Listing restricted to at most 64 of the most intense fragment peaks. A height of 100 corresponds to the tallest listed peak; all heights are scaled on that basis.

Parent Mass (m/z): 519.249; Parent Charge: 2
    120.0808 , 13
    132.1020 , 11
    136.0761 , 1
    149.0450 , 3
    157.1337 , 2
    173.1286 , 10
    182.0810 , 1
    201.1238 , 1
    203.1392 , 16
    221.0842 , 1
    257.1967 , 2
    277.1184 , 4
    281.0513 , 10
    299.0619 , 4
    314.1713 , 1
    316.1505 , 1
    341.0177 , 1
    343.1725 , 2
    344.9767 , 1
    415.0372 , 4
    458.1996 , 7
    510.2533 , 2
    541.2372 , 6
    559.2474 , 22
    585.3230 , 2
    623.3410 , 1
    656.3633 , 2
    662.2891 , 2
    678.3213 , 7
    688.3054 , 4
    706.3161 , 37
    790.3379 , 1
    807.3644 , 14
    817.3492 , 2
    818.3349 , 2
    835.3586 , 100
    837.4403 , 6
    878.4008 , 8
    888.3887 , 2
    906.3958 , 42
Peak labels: 835.3586 (b7) | 906.3958 (b8) | 706.3161 (b6) | 559.2474 (b5) | 203.1392 (y2) | 807.3644 (a7) | 120.0808 (immonium F) | 132.1020 (y1) | 878.4008 (a8) | 458.1996 (b4) | 678.3213 (a6) | 541.2372 (b5-H2O) | 688.3054 (b6-H2O) | 277.1184 (int FE) | 817.3492 (b7-H2O) | 343.1725 (b3) | 888.3887 (b8-H2O) | 818.3349 (b7-NH3) | 314.1713 (y3-H2O)
Suggested sequence: RADDTFEAL (high)
Modifications: none; Matched intensity: 83%; Cleavages seen: 6 of 8; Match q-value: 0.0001; Protein: Elongin-B (ELOB, Q15370); Taxon: Homo sapiens; Precursor neutral mass: 1036.483 Da

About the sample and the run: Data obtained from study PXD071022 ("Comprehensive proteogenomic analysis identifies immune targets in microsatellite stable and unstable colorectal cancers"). The sample was obtained from Homo sapiens. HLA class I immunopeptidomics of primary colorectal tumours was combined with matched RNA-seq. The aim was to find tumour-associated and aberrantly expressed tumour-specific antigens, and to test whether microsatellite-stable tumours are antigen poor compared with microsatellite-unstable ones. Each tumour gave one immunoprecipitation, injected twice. Sample conditions: material: primary tumor tissue (colon); clinical group: colorectal adenocarcinoma; extract: HLA class I peptides (W6/32 immunoprecipitation). Sample preparation did not include digestion with a protease. The instrument in this experiment was Orbitrap Ascend.